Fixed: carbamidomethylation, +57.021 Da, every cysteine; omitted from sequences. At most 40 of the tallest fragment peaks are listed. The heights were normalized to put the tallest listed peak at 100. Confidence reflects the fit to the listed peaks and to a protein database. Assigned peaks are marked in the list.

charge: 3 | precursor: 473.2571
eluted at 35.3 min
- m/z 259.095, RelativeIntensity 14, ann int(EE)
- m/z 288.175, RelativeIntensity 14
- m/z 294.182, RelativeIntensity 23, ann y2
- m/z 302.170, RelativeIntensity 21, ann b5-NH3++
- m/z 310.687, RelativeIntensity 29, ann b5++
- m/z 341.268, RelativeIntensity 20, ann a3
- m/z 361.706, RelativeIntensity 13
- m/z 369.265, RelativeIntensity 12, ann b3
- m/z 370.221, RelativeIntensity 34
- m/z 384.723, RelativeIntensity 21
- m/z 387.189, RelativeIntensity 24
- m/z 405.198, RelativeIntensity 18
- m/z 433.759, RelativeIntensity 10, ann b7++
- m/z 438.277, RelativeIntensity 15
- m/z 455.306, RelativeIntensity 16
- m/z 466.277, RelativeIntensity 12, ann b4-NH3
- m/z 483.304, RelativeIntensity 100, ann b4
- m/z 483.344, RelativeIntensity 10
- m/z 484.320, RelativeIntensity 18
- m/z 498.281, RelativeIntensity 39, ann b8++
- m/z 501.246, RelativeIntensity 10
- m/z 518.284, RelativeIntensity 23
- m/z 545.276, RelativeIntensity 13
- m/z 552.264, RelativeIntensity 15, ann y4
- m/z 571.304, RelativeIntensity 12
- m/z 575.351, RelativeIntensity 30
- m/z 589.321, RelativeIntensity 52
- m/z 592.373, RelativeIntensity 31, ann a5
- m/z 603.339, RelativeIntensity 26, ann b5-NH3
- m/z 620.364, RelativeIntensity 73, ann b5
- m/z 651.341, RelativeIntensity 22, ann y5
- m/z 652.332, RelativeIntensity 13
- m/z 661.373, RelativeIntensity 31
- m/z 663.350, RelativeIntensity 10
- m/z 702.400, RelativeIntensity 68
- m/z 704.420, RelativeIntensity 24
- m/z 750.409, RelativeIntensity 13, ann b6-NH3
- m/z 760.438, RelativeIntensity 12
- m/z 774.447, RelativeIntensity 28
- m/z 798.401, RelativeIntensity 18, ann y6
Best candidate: RLVNHFVEEFK - 99%
Molecular formula: C66H100N18O17
Protein: Heat shock 70 kDa protein 1A (HSPA1A, P0DMV8)
Position in protein: 236-246
Neutral mass: 1416.749 Da
Peptide ends: one end was not made by the enzyme

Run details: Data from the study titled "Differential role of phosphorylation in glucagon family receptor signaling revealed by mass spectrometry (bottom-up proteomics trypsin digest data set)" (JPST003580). The sample comes from Homo sapiens. Recorded for this sample: strain: FreeStyle 293-F; material: cells; treatment: vehicle (DMSO); time: 10 min. Digestion enzyme: trypsin.